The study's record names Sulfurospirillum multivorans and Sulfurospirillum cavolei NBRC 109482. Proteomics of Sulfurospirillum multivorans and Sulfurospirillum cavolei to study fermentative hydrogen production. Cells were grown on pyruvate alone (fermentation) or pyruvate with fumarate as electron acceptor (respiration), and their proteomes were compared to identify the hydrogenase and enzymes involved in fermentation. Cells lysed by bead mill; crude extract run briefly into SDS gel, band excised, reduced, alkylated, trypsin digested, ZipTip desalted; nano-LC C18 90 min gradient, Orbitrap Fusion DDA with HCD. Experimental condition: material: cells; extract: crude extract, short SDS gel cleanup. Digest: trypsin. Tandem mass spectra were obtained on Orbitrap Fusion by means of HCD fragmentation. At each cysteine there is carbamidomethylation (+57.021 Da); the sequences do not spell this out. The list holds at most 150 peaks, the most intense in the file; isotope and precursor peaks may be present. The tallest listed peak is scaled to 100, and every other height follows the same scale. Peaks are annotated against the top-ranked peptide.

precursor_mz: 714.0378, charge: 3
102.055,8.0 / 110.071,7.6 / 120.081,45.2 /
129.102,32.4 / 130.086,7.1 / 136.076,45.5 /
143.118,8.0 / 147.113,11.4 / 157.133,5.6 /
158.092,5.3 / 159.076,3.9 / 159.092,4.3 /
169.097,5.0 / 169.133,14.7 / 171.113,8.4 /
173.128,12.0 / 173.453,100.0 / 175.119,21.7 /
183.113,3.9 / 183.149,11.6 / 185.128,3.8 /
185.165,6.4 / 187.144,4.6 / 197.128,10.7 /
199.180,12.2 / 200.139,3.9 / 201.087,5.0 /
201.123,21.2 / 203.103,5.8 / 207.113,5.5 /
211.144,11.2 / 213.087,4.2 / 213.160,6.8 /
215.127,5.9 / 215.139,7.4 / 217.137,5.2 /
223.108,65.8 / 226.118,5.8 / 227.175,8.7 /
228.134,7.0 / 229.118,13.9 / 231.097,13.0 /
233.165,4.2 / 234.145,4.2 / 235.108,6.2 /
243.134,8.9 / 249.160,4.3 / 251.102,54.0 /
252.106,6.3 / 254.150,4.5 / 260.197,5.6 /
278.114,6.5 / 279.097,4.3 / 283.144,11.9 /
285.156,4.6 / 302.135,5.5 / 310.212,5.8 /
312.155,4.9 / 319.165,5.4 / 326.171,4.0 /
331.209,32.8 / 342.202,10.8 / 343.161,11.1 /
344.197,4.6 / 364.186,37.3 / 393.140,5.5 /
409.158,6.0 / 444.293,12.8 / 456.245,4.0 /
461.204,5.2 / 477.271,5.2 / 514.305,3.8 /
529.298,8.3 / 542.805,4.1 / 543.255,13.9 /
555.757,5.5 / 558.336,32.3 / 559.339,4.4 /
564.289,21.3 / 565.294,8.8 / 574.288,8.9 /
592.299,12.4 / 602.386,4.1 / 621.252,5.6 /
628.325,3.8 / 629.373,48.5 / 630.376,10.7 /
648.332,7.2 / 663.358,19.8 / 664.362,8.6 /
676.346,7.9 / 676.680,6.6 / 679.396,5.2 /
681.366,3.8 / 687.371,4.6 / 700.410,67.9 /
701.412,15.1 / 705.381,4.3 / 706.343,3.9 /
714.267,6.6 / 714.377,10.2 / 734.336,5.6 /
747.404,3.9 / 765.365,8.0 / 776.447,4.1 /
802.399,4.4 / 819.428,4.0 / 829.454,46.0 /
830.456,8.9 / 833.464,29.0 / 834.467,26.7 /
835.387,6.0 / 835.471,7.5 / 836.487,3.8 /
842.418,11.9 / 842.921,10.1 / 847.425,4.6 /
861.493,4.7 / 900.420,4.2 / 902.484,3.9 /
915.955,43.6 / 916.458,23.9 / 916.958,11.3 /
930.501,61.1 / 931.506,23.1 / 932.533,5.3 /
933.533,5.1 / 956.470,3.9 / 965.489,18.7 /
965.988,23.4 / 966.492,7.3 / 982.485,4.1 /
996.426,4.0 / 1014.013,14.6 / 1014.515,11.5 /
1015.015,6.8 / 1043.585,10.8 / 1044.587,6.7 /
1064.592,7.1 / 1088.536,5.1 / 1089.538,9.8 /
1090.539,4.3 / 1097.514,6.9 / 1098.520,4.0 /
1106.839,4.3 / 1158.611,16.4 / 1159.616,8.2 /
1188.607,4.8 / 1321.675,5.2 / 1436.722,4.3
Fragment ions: Imm-E at 102.06 | Imm-Y at 136.08 | int(IG-CO) at 143.12 | y(1)-NH3 at 158.09 | int(IG) at 171.11 | y(1) at 175.12 | int(IT-CO) at 187.14 | int(IT-H2O) at 197.13 | int(LI-CO) at 199.18 | int(LN-CO) at 200.14 | int(EA) at 201.09 | int(ID-CO) at 201.12 | int(TE-CO) at 203.10 | int(TE-H2O) at 213.09 | int(IT) at 215.14 | a(2) at 223.11 | int(LI) at 227.18 | int(LN) at 228.13 | int(ID) at 229.12 | int(TE) at 231.10 | b(2) at 251.10 | b(2) 13C at 252.11 | int(NY) at 278.11 | int(YD) at 279.10 | int(NIG) at 285.16 | int(TEA) at 302.14 | y(3) at 331.21 | int(LID) at 342.20 | int(DLN) at 343.16 | b(3) at 364.19 | int(NYD) at 393.14 | y(4) at 444.29 | int(IDLN) at 456.25 | b(4) at 477.27 | y(5) at 558.34 | y(5) 13C at 559.34 | b(5)-H2O at 574.29 | b(5) at 592.30 | y(6) at 629.37 | y(6) 13C at 630.38 | b(6)-H2O at 687.37 | y(7) at 700.41 | y(7) 13C at 701.41 | b(6) at 705.38 | b(7)-NH3 at 802.40 | b(7) at 819.43 | y(8) at 829.45 | y(8) 13C at 830.46 | y(9) at 930.50 | y(9) 13C at 931.51 | b(8) at 982.49 | y(10) at 1043.59 | y(10) 13C at 1044.59 | b(9) at 1097.51 | b(9) 13C at 1098.52 | y(11) at 1158.61 | y(11) 13C at 1159.62 | y(12) at 1321.68
Shortlist:
#1 SYLIDLNYDITEAANIGVR [secure, 99%]
Error: +3.2 ppm | Bond coverage: 16 of 18 | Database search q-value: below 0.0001 | Neutral mass: 2139.092 Da | Stretches of unproven order: S1-Y2, G17-V18